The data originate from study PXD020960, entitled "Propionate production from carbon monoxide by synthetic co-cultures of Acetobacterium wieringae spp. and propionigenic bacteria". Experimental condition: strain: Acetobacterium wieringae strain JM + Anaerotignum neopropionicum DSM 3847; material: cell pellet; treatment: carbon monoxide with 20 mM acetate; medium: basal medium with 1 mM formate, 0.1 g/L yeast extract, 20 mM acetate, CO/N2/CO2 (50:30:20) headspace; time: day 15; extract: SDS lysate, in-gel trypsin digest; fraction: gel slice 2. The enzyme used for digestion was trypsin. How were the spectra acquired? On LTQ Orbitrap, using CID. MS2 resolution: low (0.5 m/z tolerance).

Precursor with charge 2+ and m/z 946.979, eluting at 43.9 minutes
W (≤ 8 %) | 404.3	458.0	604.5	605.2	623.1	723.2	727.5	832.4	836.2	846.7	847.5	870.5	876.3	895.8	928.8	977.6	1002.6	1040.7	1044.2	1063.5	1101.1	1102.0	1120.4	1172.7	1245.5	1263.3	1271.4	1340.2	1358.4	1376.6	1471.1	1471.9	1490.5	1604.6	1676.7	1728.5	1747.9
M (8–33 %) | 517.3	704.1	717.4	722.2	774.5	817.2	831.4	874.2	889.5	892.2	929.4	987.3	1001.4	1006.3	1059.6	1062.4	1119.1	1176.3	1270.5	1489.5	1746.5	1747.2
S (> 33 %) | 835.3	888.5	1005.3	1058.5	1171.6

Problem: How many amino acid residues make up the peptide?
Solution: Residue count: 19.

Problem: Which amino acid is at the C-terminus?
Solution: That is lysine (K).

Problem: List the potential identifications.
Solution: EAC[Carbamidomethyl]DFVIGLGGGSIIDAAK (very high)

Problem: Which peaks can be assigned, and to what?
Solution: y10 = 888.5; y12 = 1058.5; b9 = 1005.3; y13 = 1171.6; b7 = 835.3; y9 = 831.4; b10 = 1062.4; y12 M+1 = 1059.6; b6-H2O = 704.1; b7-H2O = 817.2; b6 = 722.2; y10 M+1 = 889.5; b9-H2O = 987.3; b15 = 1489.5; y11 = 1001.4; b9 M+1 = 1006.3; b8-H2O = 874.2; y8 = 774.5; b8 = 892.2; b18 = 1746.5; y7 = 717.4; b12 = 1176.3; y5 = 517.3; y14 = 1270.5; b16 = 1604.6; y13 M+1 = 1172.7; b4-H2O = 458.0; y10-H2O = 870.5; b13 = 1263.3; b5-H2O = 605.2; b10 M+1 = 1063.5; b15 M+1 = 1490.5; y4 = 404.3; b7 M+1 = 836.2; b6 M+1 = 723.2; y14 M+1 = 1271.4; b14 = 1376.6; y9 M+1 = 832.4; y11 M+1 = 1002.6; b13-H2O = 1245.5; b5 = 623.1

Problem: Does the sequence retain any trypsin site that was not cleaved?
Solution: Missed sites: 0.

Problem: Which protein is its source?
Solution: Alcohol dehydrogenase 2 (adhB, A0A136WHM9, Anaerotignum neopropionicum), residues 86 to 104.